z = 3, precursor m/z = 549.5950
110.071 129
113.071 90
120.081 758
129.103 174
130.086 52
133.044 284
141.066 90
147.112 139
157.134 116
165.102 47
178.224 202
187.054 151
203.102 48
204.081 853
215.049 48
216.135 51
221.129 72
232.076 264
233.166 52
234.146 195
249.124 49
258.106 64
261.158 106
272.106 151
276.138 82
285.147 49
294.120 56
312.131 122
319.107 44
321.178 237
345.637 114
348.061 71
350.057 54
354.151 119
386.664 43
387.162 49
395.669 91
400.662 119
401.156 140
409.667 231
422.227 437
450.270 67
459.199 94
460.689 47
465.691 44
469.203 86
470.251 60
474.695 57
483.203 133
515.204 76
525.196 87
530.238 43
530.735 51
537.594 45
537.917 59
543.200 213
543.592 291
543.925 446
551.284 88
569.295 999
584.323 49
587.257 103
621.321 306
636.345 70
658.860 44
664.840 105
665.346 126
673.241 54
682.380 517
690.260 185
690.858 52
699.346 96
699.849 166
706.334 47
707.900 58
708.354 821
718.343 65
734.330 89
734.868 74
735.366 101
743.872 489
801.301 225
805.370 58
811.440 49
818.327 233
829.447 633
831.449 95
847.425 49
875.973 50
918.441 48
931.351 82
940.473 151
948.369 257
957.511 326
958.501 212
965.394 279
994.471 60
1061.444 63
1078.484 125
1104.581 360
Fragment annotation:
- 147.112: y1 +K
- 234.146: y2 +S
- 321.178: y3 +S
- 422.227: y4 +T
- 569.295: y5 +F
- 285.147: y5²⁺
- 682.380: y6 +L
- 829.447: y7 +F
- 957.511: y8 +Q
- 1104.581: y9 +F
- 621.321: y10²⁺ +H
- 664.840: y11²⁺ +S
- 708.354: y12²⁺ +S
- 743.872: y13²⁺ +A
- 232.076: b2 +C(cam)A
- 319.107: b3 +S
- 543.200: b5 +SH
- 272.106: b5²⁺
- 690.260: b6 +F
- 345.637: b6²⁺
- 818.327: b7 +Q
- 409.667: b7²⁺
- 965.394: b8 +F
- 483.203: b8²⁺
- 1078.484: b9 +L
- 129.103: y1-H2O
- 130.086: y1-NH3
- 216.135: y2-H2O
- 203.102: y4-NH3²⁺
- 551.284: y5-H2O
- 665.346: y6-NH3
- 811.440: y7-H2O
- 940.473: y8-NH3
- 470.251: y8-H2O²⁺
- 699.346: y12-H2O²⁺
- 699.849: y12-NH3²⁺
- 734.868: y13-H2O²⁺
- 735.366: y13-NH3²⁺
- 525.196: b5-H2O
- 801.301: b7-NH3
- 400.662: b7-H2O²⁺
- 401.156: b7-NH3²⁺
- 948.369: b8-NH3
- 474.695: b8-NH3²⁺
- 1061.444: b9-NH3
- 530.735: b9-H2O²⁺
- 133.044: a1
- 204.081: a2
- 515.204: a5
- 543.592: prec-H2O³⁺
- 543.925: prec-NH3³⁺
- 221.129: int(FT-CO)
- 233.166: int(FL-CO)
- 249.124: int(FT)
- 261.158: int(FL)
- 294.120: int(SSH-H2O)
- 312.131: int(SSH)
- 459.199: int(SSHF)
- 110.071: Imm-H
- 120.081: Imm-F
Candidate: C(cam)ASSHFQFLFTSSK
Probability correct: 99%
Modifications: carbamidomethylation on C1
Error: +4.4 ppm
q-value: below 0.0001
Order taken from the database: none

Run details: enzyme=trypsin. Instrument and fragmentation method: Orbitrap Fusion Lumos, HCD.